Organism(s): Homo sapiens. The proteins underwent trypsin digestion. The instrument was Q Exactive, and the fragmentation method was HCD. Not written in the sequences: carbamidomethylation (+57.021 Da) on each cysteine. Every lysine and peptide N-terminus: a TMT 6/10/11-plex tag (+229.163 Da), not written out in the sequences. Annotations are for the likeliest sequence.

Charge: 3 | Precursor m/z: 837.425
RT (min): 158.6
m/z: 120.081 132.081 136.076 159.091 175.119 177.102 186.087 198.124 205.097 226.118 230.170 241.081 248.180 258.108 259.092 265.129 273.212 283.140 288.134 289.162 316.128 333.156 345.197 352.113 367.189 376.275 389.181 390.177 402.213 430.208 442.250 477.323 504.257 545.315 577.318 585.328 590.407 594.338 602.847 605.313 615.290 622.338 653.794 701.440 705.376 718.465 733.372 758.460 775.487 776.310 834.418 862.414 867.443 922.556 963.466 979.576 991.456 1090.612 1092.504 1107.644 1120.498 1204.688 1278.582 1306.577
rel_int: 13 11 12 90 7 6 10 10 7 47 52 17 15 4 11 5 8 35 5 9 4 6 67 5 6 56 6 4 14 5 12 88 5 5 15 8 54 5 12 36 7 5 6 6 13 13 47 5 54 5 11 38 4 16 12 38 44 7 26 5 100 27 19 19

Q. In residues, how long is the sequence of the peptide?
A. Length: 17 residues.

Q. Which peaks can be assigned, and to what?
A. 1120.50 b7 | 159.09 W immonium | 477.32 y2 | 345.20 b1 | 376.28 y1 | 590.41 y3 | 775.49 y5 | 230.17 tag ion | 226.12 int(PQ) | 733.37 b4 | 991.46 b6 | 862.41 b5 | 979.58 y7 | 605.31 b3 | 283.14 int(PQG) | 1204.69 y9 | 1092.50 a7 | 1278.58 a8 | 1306.58 b8 | 241.08 int(EE-H2O) | 922.56 y6 | 577.32 a3 | 705.38 a4 | 718.47 y4 | 120.08 F immonium | 442.25 b2 | 963.47 a6 | 602.85 y9(2+) | 136.08 Y immonium | 259.09 int(EE) | 834.42 a5 | 186.09 int(QG) | 198.12 int(PQ-CO) | 205.10 int(GF) | 1090.61 y8-NH3 | 615.29 int(PQGFGQ) | 177.10 int(GF-CO) | 389.18 int(PYQ) | 333.16 int(QGF) | 701.44 y4-NH3 | 430.21 int(PQGF) | 545.32 y8-H2O(2+) | 1107.64 y8 | 776.31 int(PYQEEE) | 758.46 y5-NH3 | 594.34 y9-NH3(2+) | 288.13 int(EW-CO) | 258.11 int(QE) | 316.13 int(EW) | 390.18 int(QGFG)

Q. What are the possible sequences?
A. DPYQEEEWPQGFGQLTK
How sure: very high
Alternative assignments: none found

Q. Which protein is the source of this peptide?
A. Lysosomal acid phosphatase (ACP2, P11117), residues 54 to 70.